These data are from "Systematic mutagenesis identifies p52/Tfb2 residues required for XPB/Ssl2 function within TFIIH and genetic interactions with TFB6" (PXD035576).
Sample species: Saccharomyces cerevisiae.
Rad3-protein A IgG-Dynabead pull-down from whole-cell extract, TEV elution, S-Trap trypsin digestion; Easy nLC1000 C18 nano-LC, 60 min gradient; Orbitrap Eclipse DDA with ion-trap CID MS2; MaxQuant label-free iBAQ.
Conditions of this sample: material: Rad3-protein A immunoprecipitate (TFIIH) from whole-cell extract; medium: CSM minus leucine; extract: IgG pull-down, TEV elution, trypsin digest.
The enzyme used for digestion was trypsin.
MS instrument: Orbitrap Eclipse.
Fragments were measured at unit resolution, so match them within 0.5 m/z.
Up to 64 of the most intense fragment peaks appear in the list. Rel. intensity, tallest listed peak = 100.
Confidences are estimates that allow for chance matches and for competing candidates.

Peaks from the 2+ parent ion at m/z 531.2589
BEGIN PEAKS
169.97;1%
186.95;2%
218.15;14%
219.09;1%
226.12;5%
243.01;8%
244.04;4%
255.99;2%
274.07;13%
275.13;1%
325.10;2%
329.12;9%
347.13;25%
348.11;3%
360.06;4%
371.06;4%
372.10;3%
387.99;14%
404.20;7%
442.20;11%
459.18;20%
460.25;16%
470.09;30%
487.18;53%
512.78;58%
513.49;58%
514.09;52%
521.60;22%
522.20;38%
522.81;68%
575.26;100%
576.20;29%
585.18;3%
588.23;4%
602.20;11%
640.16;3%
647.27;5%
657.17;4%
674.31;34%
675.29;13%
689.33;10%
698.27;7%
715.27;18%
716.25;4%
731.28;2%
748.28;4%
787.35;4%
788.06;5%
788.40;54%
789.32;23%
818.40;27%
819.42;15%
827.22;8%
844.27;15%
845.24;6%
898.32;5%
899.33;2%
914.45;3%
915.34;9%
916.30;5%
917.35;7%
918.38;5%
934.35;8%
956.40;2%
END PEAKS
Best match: NEEQTLEAK
Certainty: high
Modifications: none; Calculated mass: 1060.5037 Da; Bonds covered: 6 of 8; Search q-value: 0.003; Species: Saccharomyces cerevisiae; Cleavage: one end was not made by the enzyme; Order not shown by the fragments: N1-E2, Q4-T5
Ion assignments:
BEGIN PEAKS
169.97;1% ?
186.95;2% ?
218.15;14% y2
219.09;1% ?
226.12;5% b2-H2O
243.01;8% ?
244.04;4% b2
255.99;2% ?
274.07;13% ?
275.13;1% ?
325.10;2% ?
329.12;9% y3-H2O
347.13;25% y3
348.11;3% ?
360.06;4% ?
371.06;4% ?
372.10;3% ?
387.99;14% ?
404.20;7% ?
442.20;11% y4-H2O
459.18;20% ?
460.25;16% y4
470.09;30% ?
487.18;53% ?
512.78;58% ?
513.49;58% ?
514.09;52% ?
521.60;22% ?
522.20;38% precursor-H2O^2+
522.81;68% ?
575.26;100% ?
576.20;29% ?
585.18;3% b5-NH3
588.23;4% ?
602.20;11% b5
640.16;3% ?
647.27;5% ?
657.17;4% ?
674.31;34% ?
675.29;13% ?
689.33;10% y6
698.27;7% b6-NH3
715.27;18% b6
716.25;4% b6 M+1
731.28;2% ?
748.28;4% ?
787.35;4% ?
788.06;5% ?
788.40;54% ?
789.32;23% ?
818.40;27% y7
819.42;15% y7 M+1
827.22;8% b7-NH3
844.27;15% b7
845.24;6% b7 M+1
898.32;5% b8-NH3
899.33;2% b8-NH3 M+1
914.45;3% ?
915.34;9% b8
916.30;5% b8 M+1
917.35;7% ?
918.38;5% ?
934.35;8% ?
956.40;2% ?
END PEAKS